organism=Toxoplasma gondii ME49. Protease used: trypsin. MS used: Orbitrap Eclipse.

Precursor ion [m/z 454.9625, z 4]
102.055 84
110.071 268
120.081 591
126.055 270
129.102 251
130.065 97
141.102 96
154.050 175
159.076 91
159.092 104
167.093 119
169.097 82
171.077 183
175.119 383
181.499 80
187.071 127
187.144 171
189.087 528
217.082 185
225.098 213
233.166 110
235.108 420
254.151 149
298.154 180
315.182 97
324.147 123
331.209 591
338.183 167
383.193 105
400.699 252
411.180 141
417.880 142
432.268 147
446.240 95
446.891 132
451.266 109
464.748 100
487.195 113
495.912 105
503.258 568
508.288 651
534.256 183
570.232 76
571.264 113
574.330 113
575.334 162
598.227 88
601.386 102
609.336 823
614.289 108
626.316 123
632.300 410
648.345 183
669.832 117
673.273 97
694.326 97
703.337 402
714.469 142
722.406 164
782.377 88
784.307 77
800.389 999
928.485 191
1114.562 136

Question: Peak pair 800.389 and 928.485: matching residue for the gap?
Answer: Gap of 128.096 observed, consistent with residue mass 128.095 for lysine (K).

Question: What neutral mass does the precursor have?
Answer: Multiplying (m/z − 1.00728) by 4 gives a neutral mass of 1815.821 Da.

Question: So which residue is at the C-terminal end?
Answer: R = arginine.

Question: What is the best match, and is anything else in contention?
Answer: SEDFSHWKPAEGDGVR - confident, 99%

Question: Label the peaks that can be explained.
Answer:
102.055: immonium E
110.071: immonium H
120.081: immonium F
141.102: int. PA-CO
159.076: int. EG-CO
159.092: immonium W
169.097: int. PA
175.119: y1
187.071: int. EG
189.087: a2
217.082: b2
225.098: int. SH
235.108: int. FS
315.182: int. WK
324.147: int. HW
331.209: y3
400.699: y8^2
411.180: int. SHW
417.880: y11^3
446.240: y4
446.891: y12^3
464.748: y9^2
487.195: int. DFSH
495.912: y13^3
503.258: y5
534.256: y14^3
614.289: y6-H2O
626.316: y11^2
632.300: y6
669.832: y12^2
703.337: y7
782.377: y8-H2O
800.389: y8
928.485: y9
1114.562: y10

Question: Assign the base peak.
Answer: m/z 800.389 = y8; the last 8 residues (PAEGDGVR), charge 1+.

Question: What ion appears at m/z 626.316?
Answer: Peak m/z 626.316 -> y11^2: the last 11 residues (HWKPAEGDGVR), charge 2+.

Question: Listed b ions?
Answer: b2.